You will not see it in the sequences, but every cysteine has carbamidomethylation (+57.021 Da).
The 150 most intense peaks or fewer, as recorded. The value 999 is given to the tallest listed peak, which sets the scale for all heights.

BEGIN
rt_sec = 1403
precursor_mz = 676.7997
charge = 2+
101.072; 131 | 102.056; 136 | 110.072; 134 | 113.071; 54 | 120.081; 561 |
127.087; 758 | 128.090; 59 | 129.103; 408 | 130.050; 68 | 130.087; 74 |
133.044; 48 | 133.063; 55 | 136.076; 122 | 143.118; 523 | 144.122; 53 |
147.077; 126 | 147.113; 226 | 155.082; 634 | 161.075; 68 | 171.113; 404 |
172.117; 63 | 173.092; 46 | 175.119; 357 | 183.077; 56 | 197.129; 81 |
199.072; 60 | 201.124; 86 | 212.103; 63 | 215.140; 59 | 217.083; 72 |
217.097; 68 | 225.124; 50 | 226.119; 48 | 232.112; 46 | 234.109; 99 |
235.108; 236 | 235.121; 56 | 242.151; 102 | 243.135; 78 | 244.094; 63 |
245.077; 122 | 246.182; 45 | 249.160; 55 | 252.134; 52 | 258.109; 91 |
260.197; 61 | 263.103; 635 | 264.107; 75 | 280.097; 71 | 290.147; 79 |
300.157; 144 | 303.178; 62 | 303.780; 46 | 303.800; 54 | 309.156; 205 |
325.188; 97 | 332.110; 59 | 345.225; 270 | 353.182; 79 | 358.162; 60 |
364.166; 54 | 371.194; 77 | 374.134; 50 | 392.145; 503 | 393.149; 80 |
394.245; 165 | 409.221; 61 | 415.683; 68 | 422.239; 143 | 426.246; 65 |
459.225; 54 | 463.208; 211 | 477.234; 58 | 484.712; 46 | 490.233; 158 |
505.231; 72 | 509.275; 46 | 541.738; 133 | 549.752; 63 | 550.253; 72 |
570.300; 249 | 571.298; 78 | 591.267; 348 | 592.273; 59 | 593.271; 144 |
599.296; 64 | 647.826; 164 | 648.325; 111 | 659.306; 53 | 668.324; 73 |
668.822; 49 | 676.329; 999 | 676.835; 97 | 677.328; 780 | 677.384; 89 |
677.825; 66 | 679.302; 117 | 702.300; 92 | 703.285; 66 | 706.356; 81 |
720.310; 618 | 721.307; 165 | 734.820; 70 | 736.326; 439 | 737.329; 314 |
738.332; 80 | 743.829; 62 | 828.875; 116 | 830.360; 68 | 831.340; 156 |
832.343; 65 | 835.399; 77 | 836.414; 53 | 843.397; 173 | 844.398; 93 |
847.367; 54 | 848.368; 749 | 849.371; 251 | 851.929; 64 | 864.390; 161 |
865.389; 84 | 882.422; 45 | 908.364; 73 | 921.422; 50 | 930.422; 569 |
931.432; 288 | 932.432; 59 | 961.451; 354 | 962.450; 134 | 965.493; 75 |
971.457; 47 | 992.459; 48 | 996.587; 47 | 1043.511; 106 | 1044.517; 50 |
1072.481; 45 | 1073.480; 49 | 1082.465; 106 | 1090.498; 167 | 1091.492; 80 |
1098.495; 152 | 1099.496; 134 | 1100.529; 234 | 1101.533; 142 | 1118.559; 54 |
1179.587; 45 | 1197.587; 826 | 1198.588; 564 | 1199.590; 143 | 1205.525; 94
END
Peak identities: 101.07 [immonium Q]; 102.06 [immonium E]; 120.08 [immonium F]; 133.04 [immonium C(cam)]; 175.12 [y1]; 235.11 [a2]; 263.10 [b2]; 264.11 [b2 13C]; 303.18 [y2]; 353.18 [internal-ELQ-18]; 358.16 [internal-DEL]; 371.19 [internal-ELQ]; 374.13 [b3-18]; 392.15 [b3]; 393.15 [b3 13C]; 415.68 [y6-18^2]; 463.21 [y3]; 477.23 [a4]; 505.23 [b4]; 591.27 [y4]; 592.27 [y4 13C]; 702.30 [y5-18]; 703.29 [y5-17]; 720.31 [y5]; 721.31 [y5 13C]; 830.36 [y6-18]; 831.34 [y6-17]; 832.34 [y6-17 13C]; 848.37 [y6]; 849.37 [y6 13C]; 961.45 [y7]; 962.45 [y7 13C]; 1072.48 [y8-18]; 1073.48 [y8-18 13C]; 1090.50 [y8]; 1091.49 [y8 13C]; 1205.53 [y9]
Sequences that fit:
* FDELQEQCQR [near certain, 99%]
Formula: C55H85N17O21S
Precursor error: +1.6 ppm
Neutral mass: 1351.585 Da
Order not fixed by the main ion series: none

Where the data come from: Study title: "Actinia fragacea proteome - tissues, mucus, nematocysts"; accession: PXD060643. The analysed material came from Actinia fragacea. Sample details: extract: SDT buffer protein extract, trypsin digest. Digestion was done with trypsin. These are HCD spectra acquired on Q Exactive HF.